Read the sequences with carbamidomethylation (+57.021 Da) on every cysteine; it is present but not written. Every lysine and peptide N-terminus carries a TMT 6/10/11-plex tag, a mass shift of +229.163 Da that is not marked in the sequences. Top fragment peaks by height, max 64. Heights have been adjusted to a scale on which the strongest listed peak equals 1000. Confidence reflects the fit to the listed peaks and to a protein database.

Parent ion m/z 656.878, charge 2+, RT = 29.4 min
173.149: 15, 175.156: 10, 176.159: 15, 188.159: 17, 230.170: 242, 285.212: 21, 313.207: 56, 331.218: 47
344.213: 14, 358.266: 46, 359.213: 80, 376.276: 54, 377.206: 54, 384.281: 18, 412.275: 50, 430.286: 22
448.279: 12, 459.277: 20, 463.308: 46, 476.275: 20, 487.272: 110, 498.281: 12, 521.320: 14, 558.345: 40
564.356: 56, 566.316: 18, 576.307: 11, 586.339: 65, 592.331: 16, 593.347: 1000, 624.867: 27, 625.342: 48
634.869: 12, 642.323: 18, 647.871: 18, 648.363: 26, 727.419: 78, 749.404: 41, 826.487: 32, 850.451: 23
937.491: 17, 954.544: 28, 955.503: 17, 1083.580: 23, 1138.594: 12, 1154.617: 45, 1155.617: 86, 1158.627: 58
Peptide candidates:
#1 EQVYTSK [0.99]
Order not fixed by the main ion series: none
Annotated peaks:
y1 376.276
y2 463.308
y3 564.356
y4 727.419
y5 826.487
y6 954.544
b1 359.213
b2 487.272
b3 586.339
b4 749.404
b5 850.451
b6 937.491
y1-H2O 358.266
a1 331.218
a2 459.277
a3 558.345
precursor-H2O^2 647.871
precursor-NH3^2 648.363
tag ion 230.170

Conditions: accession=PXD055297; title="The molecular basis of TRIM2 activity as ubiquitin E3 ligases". Organisms in this study: Homo sapiens and Mus musculus. Conditions of this sample: method: TMT isobaric labelling, high pH reversed-phase fractionation, nanoLC-MS/MS DDA; fraction: fraction 10. The proteins had been digested by trypsin. Fragmentation = HCD.